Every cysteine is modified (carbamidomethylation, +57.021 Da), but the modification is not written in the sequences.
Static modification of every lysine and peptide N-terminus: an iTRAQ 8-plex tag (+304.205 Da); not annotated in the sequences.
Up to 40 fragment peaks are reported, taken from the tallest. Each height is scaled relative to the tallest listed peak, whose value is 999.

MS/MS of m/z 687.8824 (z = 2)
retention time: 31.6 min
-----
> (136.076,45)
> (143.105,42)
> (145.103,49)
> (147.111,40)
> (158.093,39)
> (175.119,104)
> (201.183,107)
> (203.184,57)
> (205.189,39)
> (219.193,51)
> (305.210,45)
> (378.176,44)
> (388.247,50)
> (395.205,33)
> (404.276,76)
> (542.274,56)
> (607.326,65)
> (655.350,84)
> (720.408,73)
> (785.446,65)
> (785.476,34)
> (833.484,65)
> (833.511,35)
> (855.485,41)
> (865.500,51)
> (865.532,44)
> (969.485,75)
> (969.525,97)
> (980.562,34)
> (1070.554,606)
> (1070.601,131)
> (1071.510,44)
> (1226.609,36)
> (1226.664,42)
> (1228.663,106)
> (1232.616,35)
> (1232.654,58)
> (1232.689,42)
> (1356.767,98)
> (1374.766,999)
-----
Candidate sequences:
- TNSILFYGR (almost certain, 99%)
Mods: only the fixed ones
Elemental formula: C56[13C]7H99N16[15N]O17
Calculated mass: 1373.7610 Da
Matched intensity: 47%
Cleavages seen: 7 of 8
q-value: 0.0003
Peaks accounted for: 175.12 [y1+]; 395.21 [y3+]; 542.27 [y4+]; 655.35 [y5+]; 855.49 [y7+]; 969.53 [y8+]; 607.33 [b3+]; 720.41 [b4+]; 833.51 [b5+]; 980.56 [b6+]; 158.09 [y1-NH3+]; 378.18 [y3-NH3+]; 1374.77 [parent+]; 136.08 [immonium Y]; 305.21 [cleaved tag]

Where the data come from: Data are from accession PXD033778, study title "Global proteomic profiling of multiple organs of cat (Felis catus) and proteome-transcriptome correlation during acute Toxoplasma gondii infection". The sample analysed here came from Felis catus. The sample: time: 7 days post-infection. The sample was digested using trypsin. Tandem mass spectra were obtained on TripleTOF 5600.